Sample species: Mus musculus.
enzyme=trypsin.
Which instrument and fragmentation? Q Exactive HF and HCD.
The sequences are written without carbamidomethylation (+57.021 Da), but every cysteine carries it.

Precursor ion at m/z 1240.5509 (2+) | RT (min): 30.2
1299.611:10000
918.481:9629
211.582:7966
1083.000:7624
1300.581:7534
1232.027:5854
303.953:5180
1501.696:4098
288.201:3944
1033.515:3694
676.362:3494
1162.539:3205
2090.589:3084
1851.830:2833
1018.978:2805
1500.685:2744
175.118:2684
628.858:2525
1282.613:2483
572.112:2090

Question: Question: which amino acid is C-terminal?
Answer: The residue is arginine (R).

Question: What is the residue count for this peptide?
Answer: A total of 21 residues.

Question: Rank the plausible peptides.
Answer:
  AEDQGQYTCKHEDLETSAELR, almost certain

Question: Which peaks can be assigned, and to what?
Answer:
mz,ion
175.118,y(1)
288.201,y(2)
676.362,y(6)
918.481,y(8)
1018.978,y(17)^2
1033.515,y(9)
1083.000,y(18)^2
1162.539,y(10)
1232.027,precursor-17^2
1299.611,y(11)
1851.830,y(15)

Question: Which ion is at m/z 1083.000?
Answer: The peak at m/z 1083.000 is assigned to y(18)^2, which represents the last 18 residues (QGQYTCKHEDLETSAELR), charge 2+.

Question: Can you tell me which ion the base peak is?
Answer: m/z 1299.611 is y(11): the last 11 residues (HEDLETSAELR), charge 1+.

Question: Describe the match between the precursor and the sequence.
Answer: By calculation the m/z is 1240.5533, which means an error of -2.0 ppm.

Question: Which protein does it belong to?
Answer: Titin (Ttn, A2ASS6), residues 9696 to 9716.